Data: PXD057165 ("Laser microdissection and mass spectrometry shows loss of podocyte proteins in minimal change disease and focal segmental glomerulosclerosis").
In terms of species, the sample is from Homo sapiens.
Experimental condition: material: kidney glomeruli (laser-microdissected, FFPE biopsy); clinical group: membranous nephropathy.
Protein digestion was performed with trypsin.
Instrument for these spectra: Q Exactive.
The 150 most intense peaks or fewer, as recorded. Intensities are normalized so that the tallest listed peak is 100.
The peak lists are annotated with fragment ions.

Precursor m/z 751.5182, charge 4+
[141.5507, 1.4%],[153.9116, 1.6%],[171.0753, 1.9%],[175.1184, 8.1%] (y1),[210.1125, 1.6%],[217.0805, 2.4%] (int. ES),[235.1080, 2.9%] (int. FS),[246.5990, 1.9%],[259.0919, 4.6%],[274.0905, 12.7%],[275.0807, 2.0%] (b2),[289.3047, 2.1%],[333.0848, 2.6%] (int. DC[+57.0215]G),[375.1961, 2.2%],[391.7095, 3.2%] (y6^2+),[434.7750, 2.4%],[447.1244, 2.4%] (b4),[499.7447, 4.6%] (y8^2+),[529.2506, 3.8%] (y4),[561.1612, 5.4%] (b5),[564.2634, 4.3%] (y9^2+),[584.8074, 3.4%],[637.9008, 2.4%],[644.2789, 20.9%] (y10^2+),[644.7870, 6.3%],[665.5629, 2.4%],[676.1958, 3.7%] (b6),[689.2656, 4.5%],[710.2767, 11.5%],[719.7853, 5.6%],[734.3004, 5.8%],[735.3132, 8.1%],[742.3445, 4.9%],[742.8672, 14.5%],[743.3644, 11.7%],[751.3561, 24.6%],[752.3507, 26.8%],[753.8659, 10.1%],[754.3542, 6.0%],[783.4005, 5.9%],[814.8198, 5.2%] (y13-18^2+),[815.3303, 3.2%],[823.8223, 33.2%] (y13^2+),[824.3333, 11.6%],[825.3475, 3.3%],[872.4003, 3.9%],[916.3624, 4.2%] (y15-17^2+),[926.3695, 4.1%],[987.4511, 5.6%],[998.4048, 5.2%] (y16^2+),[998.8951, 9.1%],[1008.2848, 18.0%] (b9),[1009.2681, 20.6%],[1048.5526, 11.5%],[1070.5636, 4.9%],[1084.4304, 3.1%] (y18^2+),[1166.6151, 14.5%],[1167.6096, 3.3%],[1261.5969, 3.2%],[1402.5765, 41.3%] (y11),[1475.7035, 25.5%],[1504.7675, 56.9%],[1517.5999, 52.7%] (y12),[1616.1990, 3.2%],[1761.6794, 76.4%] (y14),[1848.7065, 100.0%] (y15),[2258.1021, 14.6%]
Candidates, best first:
1. C[+57.0215]NGDNDC[+57.0215]GDFSDEDDC[+57.0215]ESEPRPPC[+57.0215]R	99%
PTMs: carbamidomethylation on C1, carbamidomethylation on C7, carbamidomethylation on C16 and carbamidomethylation on C24 | Chemical formula: C113H167N37O52S4 | Calculated mass: 3002.0444 Da | Explained intensity: 51% | Backbone bonds with an ion: 17 of 24 | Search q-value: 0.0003 | Source protein: Complement component C9 (C9, P02748) | Location: 119-143 | Species: Homo sapiens | Measured neutral mass: 3002.044 Da | Stretches of unproven order: C1-N2, G3-D4, G8-D9, S18-E19, P20-R21, P22-C24